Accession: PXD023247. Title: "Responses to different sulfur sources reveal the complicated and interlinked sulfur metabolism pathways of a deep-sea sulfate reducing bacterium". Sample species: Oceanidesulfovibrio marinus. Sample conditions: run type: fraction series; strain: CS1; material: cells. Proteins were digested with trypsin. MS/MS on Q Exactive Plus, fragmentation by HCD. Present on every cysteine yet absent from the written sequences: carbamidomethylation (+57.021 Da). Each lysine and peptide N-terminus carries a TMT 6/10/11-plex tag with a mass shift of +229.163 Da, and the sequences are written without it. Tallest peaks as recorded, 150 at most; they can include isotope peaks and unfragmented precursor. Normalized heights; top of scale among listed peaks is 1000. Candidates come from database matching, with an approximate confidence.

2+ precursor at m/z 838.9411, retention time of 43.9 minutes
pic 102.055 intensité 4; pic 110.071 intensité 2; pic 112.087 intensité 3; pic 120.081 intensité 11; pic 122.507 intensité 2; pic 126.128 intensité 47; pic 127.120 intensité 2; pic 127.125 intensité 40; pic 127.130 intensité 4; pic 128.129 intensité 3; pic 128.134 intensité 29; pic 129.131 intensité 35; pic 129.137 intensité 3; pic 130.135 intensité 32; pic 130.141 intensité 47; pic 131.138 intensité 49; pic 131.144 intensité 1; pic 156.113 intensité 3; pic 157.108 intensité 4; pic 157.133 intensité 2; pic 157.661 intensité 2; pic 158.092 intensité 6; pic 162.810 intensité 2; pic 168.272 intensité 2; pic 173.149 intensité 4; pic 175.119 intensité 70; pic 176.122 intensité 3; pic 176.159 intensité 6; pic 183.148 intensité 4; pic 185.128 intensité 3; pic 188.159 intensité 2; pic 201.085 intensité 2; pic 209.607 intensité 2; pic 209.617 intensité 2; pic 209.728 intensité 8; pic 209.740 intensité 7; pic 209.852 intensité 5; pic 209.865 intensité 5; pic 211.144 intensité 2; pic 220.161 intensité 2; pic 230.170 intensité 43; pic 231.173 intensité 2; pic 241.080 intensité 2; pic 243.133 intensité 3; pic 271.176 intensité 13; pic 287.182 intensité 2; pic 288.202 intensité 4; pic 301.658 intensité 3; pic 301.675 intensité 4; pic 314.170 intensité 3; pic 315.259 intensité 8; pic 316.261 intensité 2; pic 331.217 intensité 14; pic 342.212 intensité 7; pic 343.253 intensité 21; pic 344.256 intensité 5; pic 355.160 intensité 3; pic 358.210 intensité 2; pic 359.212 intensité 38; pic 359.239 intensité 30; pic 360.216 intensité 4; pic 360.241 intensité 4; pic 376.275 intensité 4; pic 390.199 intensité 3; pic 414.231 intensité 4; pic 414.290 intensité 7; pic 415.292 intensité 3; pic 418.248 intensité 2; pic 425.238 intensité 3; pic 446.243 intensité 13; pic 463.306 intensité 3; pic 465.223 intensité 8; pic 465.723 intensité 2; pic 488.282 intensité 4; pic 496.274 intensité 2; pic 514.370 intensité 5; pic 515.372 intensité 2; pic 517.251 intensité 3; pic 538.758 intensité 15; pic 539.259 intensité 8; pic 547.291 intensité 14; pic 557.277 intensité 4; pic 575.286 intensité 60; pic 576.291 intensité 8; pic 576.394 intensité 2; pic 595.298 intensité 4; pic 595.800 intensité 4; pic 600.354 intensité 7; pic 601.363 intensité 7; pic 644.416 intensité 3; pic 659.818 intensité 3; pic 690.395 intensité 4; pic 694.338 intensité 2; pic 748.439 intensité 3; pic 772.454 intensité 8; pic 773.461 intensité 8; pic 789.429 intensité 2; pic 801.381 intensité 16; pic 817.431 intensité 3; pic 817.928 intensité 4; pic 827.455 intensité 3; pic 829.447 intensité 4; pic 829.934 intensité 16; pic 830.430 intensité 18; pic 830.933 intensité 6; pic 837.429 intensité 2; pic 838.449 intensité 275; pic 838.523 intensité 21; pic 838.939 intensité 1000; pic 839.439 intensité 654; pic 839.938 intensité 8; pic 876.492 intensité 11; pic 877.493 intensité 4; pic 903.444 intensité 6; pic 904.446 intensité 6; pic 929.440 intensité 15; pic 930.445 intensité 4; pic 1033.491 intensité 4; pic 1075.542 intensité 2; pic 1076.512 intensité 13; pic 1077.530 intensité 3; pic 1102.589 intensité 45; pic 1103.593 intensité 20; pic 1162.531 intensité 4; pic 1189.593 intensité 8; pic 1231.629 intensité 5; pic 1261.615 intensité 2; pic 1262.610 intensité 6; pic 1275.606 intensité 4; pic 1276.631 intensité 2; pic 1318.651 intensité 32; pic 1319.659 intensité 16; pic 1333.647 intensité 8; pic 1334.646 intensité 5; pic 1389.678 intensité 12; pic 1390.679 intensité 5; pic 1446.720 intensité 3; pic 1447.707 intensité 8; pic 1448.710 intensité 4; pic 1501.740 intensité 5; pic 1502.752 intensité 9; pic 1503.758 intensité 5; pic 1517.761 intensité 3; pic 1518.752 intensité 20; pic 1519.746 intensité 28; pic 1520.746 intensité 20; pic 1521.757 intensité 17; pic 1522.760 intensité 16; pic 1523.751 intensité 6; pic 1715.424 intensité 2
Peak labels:
ion	m/z
imm. E	102.055
imm. R-NH3	112.087
imm. F	120.081
tag reporter	126.128
tag reporter	127.120
tag reporter	127.125
tag reporter	127.130
tag reporter	128.129
tag reporter	128.134
tag reporter	129.131
tag reporter	129.137
tag reporter	130.135
tag reporter	130.141
tag reporter	131.138
tag reporter	131.144
y1-H2O	157.108
int(AI-CO)	157.133
y1-NH3	158.092
y1	175.119
y1 isotope	176.122
int(AI)	185.128
int(EA)	201.085
cleaved tag	230.170
cleaved tag isotope	231.173
int(LE)	243.133
y2-NH3	271.176
y2	288.202
int(LEA)	314.170
a1	331.217
y3-NH3	342.212
int(PEQ)	355.160
b1	359.212
y3	359.239
b1 isotope	360.216
y3 isotope	360.241
int(FLE)	390.199
a2	418.248
b2	446.243
y4	488.282
a3	547.291
b3-H2O	557.277
b3	575.286
b3 isotope	576.291
y6	748.439
b5	801.381
precursor-H2O(2+)	829.934
precursor-H2O(2+) isotope	830.430
precursor-H2O(2+) 2nd isotope	830.933
precursor(2+)	838.939
precursor(2+) isotope	839.439
precursor(2+) 2nd isotope	839.938
y7	876.492
y7 isotope	877.493
b6	929.440
b6 isotope	930.445
b7	1076.512
y9	1102.589
y9 isotope	1103.593
b8	1189.593
y10	1231.629
b10	1389.678
b10 isotope	1390.679
b11	1502.752
b11 isotope	1503.758
Proposed peptide: ESEPEQFLEAIR, 0.99
Chemical formula: C71[13C]4H118N17[15N]O25
Error: +3.4 ppm
Bonds covered: 10 of 11
Order not shown by the fragments: P4-E5